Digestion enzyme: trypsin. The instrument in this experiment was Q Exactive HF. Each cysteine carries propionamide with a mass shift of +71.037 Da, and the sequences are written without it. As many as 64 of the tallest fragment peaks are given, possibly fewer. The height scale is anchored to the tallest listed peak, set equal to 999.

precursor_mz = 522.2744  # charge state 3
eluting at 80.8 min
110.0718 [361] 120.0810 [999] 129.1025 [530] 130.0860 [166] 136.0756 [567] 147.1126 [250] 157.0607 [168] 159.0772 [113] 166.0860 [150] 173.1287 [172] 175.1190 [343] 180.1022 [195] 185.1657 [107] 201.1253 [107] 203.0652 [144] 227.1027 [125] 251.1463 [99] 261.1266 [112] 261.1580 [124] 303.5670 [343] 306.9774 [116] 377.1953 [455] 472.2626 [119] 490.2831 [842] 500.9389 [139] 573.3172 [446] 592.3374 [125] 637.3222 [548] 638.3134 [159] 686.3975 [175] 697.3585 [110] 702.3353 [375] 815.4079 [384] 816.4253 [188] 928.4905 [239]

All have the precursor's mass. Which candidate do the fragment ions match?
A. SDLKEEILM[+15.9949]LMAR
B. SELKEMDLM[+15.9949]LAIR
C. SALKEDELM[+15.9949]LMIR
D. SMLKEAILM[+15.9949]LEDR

Answer A: SDLKEEILM[+15.9949]LMAR.

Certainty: 99%
Peak identities:
mz,ion
490.28,y4
637.32,y5
377.20,y3
573.32,y5-CH4SO
815.41,b7
702.34,b6
175.12,y1
928.49,b8
686.40,y6-CH4SO
203.07,b2
500.94,precursor-CH4SO+++